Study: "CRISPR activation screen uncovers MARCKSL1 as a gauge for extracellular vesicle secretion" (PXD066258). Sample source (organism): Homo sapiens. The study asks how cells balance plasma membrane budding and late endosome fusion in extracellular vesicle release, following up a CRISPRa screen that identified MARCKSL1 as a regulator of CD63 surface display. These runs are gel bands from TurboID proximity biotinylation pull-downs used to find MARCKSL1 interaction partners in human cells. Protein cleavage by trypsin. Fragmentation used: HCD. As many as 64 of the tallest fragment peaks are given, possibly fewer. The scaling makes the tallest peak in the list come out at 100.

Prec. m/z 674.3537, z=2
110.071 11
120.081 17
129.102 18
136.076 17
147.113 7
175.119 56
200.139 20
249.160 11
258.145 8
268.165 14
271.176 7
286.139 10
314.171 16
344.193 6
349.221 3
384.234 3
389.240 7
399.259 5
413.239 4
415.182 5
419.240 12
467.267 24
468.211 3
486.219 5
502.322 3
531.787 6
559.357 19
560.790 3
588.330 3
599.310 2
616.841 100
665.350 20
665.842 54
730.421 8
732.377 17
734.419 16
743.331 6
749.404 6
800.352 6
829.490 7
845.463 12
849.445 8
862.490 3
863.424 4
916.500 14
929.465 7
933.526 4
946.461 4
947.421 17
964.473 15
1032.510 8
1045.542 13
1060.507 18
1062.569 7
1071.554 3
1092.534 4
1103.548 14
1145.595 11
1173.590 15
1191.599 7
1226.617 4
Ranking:
* DGIEALSSRPFR - secure, 99%
PTMs: none | Elemental formula: C58H94N18O19 | Cleavages seen: 8 of 11 | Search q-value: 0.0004 | From protein: Ubiquitin carboxyl-terminal hydrolase 24 (USP24, Q9UPU5) | Protein positions: 1263-1274 | Stretches of unproven order: S7-R9, P10-F11
Fragment annotation: [(175.119, "y1 +R"), (419.240, "y3 +PF"), (749.404, "y6 +SSR"), (862.490, "y7 +L"), (933.526, "y8 +A"), (467.267, "y8^2"), (1062.569, "y9 +E"), (531.787, "y9^2"), (588.330, "y10^2 +I"), (616.841, "y11^2 +G"), (286.139, "b3 +DGI"), (415.182, "b4 +E"), (486.219, "b5 +A"), (929.465, "b9"), (1173.590, "b11 +PF"), (732.377, "y6-17"), (845.463, "y7-17"), (916.500, "y8-17"), (1045.542, "y9-17"), (468.211, "b5-18"), (258.145, "a3"), (1145.595, "a11"), (665.350, "p-18^2"), (665.842, "p-17^2"), (314.171, "internal-IEA"), (120.081, "immonium F")]